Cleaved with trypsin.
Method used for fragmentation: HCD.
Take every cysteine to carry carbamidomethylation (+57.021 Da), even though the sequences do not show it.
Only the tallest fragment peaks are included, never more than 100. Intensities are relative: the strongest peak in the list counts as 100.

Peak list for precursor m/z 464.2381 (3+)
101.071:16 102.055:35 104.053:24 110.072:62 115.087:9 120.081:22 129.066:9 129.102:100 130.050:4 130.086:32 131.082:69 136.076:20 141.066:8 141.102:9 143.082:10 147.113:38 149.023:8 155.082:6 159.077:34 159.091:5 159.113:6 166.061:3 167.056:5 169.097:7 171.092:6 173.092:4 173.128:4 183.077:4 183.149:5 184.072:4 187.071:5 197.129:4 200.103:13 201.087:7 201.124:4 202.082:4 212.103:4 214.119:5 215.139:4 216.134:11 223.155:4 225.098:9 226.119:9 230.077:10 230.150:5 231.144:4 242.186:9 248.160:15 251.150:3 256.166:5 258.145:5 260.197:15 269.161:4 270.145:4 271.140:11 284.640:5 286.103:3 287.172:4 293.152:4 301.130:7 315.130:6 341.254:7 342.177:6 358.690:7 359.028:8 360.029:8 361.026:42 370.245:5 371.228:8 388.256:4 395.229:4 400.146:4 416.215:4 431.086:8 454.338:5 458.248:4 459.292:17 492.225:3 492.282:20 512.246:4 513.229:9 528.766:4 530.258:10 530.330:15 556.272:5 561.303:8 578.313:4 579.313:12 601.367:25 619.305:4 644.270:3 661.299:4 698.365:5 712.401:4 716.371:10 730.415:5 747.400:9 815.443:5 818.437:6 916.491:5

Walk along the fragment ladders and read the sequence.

Neutral precursor mass: 1389.692 Da, from m/z 464.2381 at charge 3+.

y series (read from the C-terminus; start 19.018, water plus a proton):
y1 147.113: +128.095 = K
y2 260.197: +113.084 = L/I
y3 388.256: +128.059 = Q
y4 459.292: +71.036 = A
y5 530.330: +71.038 = A
y6 601.367: +71.037 = A
y7 730.415: +129.048 = E
Between the last y ion and the whole peptide (MH+): 660.28 = a stretch of undetermined residues

b series, N-terminal residue first, counted from a proton (1.007):
b2 216.134: +215.127 = a gap that fits K + S (order open)
b3 287.172: +71.038 = A
b4 416.215: +129.043 = E
b5 530.258: +114.043 = N
b6 661.299: +131.041 = M

Combined: [215.127]AENMEAAAQLK. These steps give only the mass of each gap. L is written for L/I.

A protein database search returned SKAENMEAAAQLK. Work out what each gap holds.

215.127: SK, 215.127 by calculation
Total: 1389.692 Da calculated, 1389.692 Da from the precursor.

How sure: 0.99
Labelled peaks: imm Q at 101.07 | imm E at 102.06 | imm M at 104.05 | y1-H2O at 129.10 | y1-NH3 at 130.09 | y1 at 147.11 | internal AAA at 214.12 | b2 at 216.13 | y4^2 at 230.15 | y2-H2O at 242.19 | y2 at 260.20 | b3-H2O at 269.16 | b3-NH3 at 270.15 | internal AAQ at 271.14 | b3 at 287.17 | internal AEN at 315.13 | internal AAAQ at 342.18 | y3-H2O at 370.25 | y3-NH3 at 371.23 | y3 at 388.26 | b4 at 416.22 | y4 at 459.29 | b5-H2O at 512.25 | b5-NH3 at 513.23 | b5 at 530.26 | y5 at 530.33 | y6 at 601.37 | b6-NH3 at 644.27 | b6 at 661.30 | y7-H2O at 712.40 | y7 at 730.42
Likely co-fragmented peptide: SANDSTVHSPFTK (3+), giving b2 at 159.08 | y2 at 248.16 | y3 at 395.23 | y4 at 492.28 | y5 at 579.31 | y6 at 716.37 | y7 at 815.44 | y8 at 916.49